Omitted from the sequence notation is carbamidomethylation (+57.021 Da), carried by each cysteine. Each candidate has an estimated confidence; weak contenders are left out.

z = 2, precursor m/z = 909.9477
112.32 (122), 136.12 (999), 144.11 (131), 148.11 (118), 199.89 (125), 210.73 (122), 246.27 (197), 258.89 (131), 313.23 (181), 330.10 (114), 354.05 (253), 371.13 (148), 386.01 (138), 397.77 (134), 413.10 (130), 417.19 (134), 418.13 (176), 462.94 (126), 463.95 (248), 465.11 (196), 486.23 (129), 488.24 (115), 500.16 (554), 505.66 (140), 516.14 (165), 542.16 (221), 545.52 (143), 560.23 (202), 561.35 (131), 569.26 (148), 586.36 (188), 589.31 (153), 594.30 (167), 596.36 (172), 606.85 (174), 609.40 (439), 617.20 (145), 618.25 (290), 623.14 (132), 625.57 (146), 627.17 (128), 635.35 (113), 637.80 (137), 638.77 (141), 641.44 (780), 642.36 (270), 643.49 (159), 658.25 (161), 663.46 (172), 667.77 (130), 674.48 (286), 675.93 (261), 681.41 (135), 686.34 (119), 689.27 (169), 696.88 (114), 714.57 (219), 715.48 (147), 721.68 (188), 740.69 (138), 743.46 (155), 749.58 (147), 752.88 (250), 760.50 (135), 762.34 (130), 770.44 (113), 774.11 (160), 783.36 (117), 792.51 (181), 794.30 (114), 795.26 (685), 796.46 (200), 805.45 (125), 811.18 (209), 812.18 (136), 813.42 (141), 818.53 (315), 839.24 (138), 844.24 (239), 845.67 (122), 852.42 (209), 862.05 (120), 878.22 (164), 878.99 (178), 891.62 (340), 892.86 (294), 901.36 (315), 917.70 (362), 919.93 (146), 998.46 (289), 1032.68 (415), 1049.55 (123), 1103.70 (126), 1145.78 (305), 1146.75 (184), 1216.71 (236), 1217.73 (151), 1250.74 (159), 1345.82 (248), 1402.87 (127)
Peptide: N(deam)TVTGEALDVSQGKEGGR [0.90]
Modifications: deamidation on N1 | Mass error: +2.9 ppm | Explained intensity: 15% | Bonds covered: 6 of 17 | Neutral mass: 1817.881 Da | Order taken from the database: N1-T4, E6-A7, S11-R18
Peak labels: b6-NH3+ = 586.36, b7+ = 674.48, b8-NH3+ = 770.44, y8+ = 818.53, precursor-H2O++ = 901.36, y9+ = 917.70, y10+ = 1032.68, y11+ = 1145.78, y11+ isotope = 1146.75, b12+ or y12+ = 1216.71, y13+ = 1345.82, y14+ = 1402.87

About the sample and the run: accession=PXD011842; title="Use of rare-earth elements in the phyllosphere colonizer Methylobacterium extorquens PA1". The sample comes from Methylorubrum extorquens PA1. Experimental condition: strain: PA1; material: bacterial cells. The proteins had been digested by trypsin. Peptides were fragmented with HCD and the spectra were recorded on Orbitrap Fusion. Fragment masses are of low resolution, good to about 0.5 m/z.